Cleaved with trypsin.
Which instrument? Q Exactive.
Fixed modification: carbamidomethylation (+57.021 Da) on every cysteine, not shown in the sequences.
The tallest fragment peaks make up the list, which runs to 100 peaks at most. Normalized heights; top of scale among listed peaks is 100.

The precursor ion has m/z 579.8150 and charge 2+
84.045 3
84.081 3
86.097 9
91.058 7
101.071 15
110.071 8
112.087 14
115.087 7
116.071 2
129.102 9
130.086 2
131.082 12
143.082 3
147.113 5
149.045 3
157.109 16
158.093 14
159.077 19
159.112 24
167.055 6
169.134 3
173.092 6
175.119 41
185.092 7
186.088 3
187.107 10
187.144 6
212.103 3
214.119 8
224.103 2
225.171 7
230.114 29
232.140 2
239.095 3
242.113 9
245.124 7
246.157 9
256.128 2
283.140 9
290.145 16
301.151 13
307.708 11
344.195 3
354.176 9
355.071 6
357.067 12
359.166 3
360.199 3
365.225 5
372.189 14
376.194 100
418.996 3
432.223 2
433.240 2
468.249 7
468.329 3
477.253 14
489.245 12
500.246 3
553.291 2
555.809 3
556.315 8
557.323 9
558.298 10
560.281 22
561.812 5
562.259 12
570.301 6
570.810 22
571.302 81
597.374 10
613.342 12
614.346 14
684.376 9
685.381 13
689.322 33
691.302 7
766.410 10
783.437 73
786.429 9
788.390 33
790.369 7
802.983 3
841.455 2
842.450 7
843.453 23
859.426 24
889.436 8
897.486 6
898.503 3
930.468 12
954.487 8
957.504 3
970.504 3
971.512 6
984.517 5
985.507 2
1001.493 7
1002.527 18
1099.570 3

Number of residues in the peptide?
A total of 11 residues.

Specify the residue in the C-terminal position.
R, arginine.

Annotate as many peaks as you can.
84.045 = immonium E-H2O, 86.097 = immonium L/I, 112.087 = immonium R-NH3, 157.109 = y1-H2O, 158.093 = y1-NH3, 175.119 = y1, 245.124 = y2-NH3, 359.166 = y4-NH3, 376.194 = y4, 468.329 = b4, 562.259 = y6, 570.810 = p-H2O++, 571.302 = p-NH3++, 597.374 = b5, 691.302 = y7, 766.410 = b7-NH3, 783.437 = b7, 790.369 = y8, 889.436 = y9, 897.486 = b9, 984.517 = b10, 985.507 = y10-NH3, 1002.527 = y10

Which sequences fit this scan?
RLVVEADGGSR (prob. 99%)
Probably mixed in: SVQGTAGPVGAGR [z=2] - 187.107 = b2, 232.140 = y2, 360.199 = y4, 372.189 = b4, 613.342 = y7, 684.376 = y8, 842.450 = y10, 970.504 = y11